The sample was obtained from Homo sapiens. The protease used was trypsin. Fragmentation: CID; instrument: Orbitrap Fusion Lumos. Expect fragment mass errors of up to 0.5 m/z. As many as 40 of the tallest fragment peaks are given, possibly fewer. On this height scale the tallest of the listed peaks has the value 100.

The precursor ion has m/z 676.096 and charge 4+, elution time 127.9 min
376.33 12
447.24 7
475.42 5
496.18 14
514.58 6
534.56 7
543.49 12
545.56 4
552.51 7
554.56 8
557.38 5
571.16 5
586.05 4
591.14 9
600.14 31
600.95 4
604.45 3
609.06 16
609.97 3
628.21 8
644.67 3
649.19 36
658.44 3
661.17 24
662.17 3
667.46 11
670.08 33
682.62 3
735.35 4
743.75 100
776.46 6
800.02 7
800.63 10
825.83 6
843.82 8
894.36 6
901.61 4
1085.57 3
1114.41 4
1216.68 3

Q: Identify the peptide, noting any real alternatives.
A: NLYHNLC[+57.0215]TSLFPTIHGNDEVK[+229.1629] (firm)

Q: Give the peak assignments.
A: y1 = 376.33 | y2 = 475.42 | y11(3+) = 496.18 | b9-18(2+) = 543.49 | b9(2+) = 552.51 | b10-18(2+) or b10-17(2+) = 600.14 | y3 = 604.45 | b10(2+) = 609.06 | y10-18(2+) or y10-17(2+) = 661.17 | y10(2+) = 670.08 | b11(2+) = 682.62 | y11(2+) = 743.75 | y12(2+) = 800.02 | y13(2+) = 843.82 | b9-18 = 1085.57 | b10 = 1216.68

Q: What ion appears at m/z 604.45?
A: The peak at m/z 604.45 belongs to y3, i.e. the last 3 residues (EVK), charge 1+.